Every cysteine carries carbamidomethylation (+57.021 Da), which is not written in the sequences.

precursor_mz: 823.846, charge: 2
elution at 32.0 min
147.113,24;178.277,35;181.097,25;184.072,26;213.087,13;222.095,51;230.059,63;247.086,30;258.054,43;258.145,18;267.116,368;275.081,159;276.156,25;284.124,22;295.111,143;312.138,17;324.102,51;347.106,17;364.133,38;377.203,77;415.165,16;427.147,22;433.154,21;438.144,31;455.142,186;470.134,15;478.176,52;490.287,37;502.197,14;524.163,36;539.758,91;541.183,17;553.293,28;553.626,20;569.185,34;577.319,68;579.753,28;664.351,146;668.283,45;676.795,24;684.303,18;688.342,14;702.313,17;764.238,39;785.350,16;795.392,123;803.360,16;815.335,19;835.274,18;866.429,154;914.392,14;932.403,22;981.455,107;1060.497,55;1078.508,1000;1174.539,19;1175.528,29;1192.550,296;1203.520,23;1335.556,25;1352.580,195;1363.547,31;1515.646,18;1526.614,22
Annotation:
y1 +K 147.113
y2 +E 276.156
y3 +T 377.203
y4 +L 490.287
y5 +S 577.319
y6 +S 664.351
y7 +M 795.392
y8 +A 866.429
y9 +D 981.455
y10 +P 1078.508
y10²⁺ 539.758
y11 +N 1192.550
y12 +C 1352.580
y12²⁺ 676.795
y13 +Y 1515.646
b2 +MY 295.111
b3 +C 455.142
b4 +N 569.185
y2-H2O 258.145
y10-H2O 1060.497
y11-H2O 1174.539
y11-NH3 1175.528
y12-NH3 1335.556
y12-NH3²⁺ 668.283
b6-NH3 764.238
b7-NH3 835.274
a2 267.116
a3 427.147
precursor-NH3²⁺ 815.335
PD internal 213.087
CN-CO internal 247.086
CN internal 275.081
PDA internal 284.124
YC internal 324.102
PDAM internal 415.165
YCN internal 438.144
PDAMS internal 502.197
Candidate: MYCNPDAMSSLTEK
Certainty: 99%
Modifications: only the fixed ones
Chemical formula: C67H107N17O25S3
Explained intensity: 84%
Source protein: Outer kinetochore KNL1 complex subunit KNL1 (KNL1, Q8NG31)
Organism: Homo sapiens
Measured neutral mass: 1645.677 Da
Residues the ladder does not order: none

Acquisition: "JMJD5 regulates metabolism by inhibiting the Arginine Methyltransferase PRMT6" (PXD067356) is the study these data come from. The study's record names Homo sapiens and Mus musculus. Experimental condition: genotype: JMJD5 wild type. Proteins were digested with trypsin. Spectra were recorded on Orbitrap Fusion Lumos using HCD fragmentation.